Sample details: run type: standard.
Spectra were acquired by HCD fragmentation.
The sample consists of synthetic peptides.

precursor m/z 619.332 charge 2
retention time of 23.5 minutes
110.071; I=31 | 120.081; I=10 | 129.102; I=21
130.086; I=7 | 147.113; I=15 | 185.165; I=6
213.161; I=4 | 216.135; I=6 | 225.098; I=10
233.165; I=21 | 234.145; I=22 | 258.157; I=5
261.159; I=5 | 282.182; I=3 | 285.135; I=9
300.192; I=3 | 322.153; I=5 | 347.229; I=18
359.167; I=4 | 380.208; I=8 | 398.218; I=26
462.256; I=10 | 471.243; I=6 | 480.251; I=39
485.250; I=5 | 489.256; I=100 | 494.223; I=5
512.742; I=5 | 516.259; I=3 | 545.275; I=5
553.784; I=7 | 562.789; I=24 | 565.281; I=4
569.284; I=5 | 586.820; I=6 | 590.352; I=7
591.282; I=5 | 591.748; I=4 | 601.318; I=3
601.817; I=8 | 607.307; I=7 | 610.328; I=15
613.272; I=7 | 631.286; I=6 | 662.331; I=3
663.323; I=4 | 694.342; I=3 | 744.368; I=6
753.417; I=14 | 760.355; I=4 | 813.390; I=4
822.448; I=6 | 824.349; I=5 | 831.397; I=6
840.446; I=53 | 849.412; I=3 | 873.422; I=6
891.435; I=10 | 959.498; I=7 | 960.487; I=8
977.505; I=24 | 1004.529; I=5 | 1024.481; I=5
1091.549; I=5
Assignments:
H immonium 110.071
F immonium 120.081
y1-H2O 129.102
y1-NH3 130.086
y1 147.113
y2-H2O 216.135
int(HS) 225.098
a2 233.165
y2 234.145
b2 261.159
int(FH) 285.135
y3 347.229
b3-H2O 380.208
b3 398.218
y4 462.256
y8-H2O++ 480.251
b4 485.250
y8++ 489.256
int(SYKD) 494.223
int(HSYK) 516.259
y9-H2O++ 553.784
y9++ 562.789
y5 590.352
precursor-H2O++ 610.328
y6 753.417
y7 840.446
b7-H2O 873.422
b7 891.435
y8-H2O 959.498
y8-NH3 960.487
y8 977.505
b8 1004.529
b9 1091.549
ID: LFHSYKDLSK [99%]
Mods: none | Chemical formula: C58H88N14O16 | Cleavages seen: 9 of 9 | Neutral mass: 1236.649 Da